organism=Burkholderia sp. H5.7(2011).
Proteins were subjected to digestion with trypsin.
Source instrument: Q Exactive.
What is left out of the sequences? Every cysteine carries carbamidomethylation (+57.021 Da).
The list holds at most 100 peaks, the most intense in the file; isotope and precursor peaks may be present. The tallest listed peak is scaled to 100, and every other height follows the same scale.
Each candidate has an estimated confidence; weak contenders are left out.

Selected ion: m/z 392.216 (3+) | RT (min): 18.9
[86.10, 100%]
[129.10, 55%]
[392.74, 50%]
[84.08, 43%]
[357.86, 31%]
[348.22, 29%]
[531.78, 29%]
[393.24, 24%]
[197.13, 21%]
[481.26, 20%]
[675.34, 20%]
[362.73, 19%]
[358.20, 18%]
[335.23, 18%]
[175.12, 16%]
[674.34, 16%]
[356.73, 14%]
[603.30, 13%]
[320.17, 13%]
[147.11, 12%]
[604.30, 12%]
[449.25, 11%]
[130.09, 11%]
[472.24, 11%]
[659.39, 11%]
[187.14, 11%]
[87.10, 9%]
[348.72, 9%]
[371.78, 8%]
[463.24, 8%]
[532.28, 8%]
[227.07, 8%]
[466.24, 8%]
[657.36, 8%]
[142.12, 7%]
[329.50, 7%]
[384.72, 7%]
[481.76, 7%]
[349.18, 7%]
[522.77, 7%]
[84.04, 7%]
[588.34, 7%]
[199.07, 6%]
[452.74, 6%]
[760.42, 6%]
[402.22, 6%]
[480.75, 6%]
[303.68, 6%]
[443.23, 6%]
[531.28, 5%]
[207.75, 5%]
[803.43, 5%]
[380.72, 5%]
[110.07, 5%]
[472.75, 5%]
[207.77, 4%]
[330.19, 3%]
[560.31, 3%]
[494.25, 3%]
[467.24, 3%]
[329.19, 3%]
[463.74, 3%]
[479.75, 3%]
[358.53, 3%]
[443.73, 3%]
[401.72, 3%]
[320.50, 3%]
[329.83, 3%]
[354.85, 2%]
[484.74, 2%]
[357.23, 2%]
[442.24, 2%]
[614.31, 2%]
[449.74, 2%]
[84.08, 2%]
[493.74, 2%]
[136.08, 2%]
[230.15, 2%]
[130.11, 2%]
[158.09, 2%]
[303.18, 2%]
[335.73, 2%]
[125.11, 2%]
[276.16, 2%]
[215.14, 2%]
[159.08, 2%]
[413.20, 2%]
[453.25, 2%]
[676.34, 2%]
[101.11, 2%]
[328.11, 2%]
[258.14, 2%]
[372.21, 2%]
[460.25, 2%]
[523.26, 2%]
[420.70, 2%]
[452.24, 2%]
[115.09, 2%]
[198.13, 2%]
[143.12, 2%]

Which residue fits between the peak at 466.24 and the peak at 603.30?
gap=137.06; residue=histidine (H); residue mass=137.06

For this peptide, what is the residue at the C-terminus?
Arginine, written R.

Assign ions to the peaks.
175.12 -> y1 +R | 303.18 -> y2 +Q | 466.24 -> y3 +Y | 603.30 -> y4 +H | 674.34 -> y5 +A | 401.72 -> y6++ +K | 452.24 -> y7++ +T | 480.75 -> y8++ +G | 531.28 -> y9++ +T | 215.14 -> b2 +LT | 158.09 -> y1-NH3 | 472.24 -> y8-NH3++ | 522.77 -> y9-NH3++ | 197.13 -> b2-H2O | 187.14 -> a2 | 84.04 -> immonium Q-NH3 | 84.08 -> immonium K-NH3 | 86.10 -> immonium L/I | 101.11 -> immonium K | 110.07 -> immonium H | 136.08 -> immonium Y | 87.10 -> immonium L/I M+1 | 198.13 -> b2-H2O M+1 | 467.24 -> y3 M+1

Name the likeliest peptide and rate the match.
LTGTKAHYQR
Probability: 0.99

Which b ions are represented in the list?
b2.